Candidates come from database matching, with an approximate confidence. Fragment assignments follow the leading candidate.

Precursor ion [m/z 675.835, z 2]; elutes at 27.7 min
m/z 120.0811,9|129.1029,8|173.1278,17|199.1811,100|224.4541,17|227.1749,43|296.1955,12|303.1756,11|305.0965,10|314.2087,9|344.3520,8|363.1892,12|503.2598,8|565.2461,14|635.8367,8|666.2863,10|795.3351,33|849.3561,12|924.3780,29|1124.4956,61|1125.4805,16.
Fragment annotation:
- 363.19: y3 +SEK
- 565.25: y5 +SD
- 795.34: y7 +ET
- 924.38: y8 +E
- 1124.50: y10 +SL
- 227.17: b2 +LL
- 314.21: b3 +S
- 129.10: y1-H2O
- 296.20: b3-H2O
- 199.18: a2
Call: LLSLEETSDSEK (confidence 99%)
Modifications: none
Matched intensity: 72%
Source protein: E3 ubiquitin-protein ligase listerin (SMACR_04659, A0A8S8ZRZ2)
Residues: 720-731
Taxon: Sordaria macrospora
Stretches of unproven order: E6-T7, S8-D9, S10-K12

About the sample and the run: The sample originates from Sordaria macrospora. Experimental condition: genotype: wild type; medium: SWG medium. The proteins underwent trypsin digestion. The measurements used Q Exactive HF as the mass spectrometer and HCD for fragmentation.